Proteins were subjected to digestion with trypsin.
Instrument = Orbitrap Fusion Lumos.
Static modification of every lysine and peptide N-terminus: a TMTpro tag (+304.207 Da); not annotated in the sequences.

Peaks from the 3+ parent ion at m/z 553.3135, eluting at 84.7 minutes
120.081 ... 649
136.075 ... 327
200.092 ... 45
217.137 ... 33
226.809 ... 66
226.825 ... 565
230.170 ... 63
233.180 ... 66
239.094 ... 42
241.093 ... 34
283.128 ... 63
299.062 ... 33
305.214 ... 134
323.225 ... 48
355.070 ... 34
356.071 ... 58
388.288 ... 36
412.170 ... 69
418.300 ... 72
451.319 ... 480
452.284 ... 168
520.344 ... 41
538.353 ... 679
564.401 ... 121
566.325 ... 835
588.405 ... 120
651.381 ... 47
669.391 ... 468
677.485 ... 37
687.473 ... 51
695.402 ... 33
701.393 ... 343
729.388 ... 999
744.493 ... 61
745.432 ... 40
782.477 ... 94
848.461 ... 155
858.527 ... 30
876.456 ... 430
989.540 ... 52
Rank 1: FNYFIMSK 99%
Calculated monoisotopic mass: 1656.9195 Da
Mass error: -0.5 ppm
Cleavages seen: 7 of 7
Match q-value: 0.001
Observed mass: 1656.919 Da
Residues the ladder does not order: none
Ion assignments:
b_3: 729.388
b_2: 566.325
y_2: 538.353
imm(F): 120.081
y_1: 451.319
y_3: 669.391
b_4: 876.456
a_3: 701.393
imm(Y): 136.075
b_1: 452.284
a_4: 848.461
intact tag: 305.214
y_4: 782.477
b_5: 989.540
y_3-18: 651.381
y_2-18: 520.344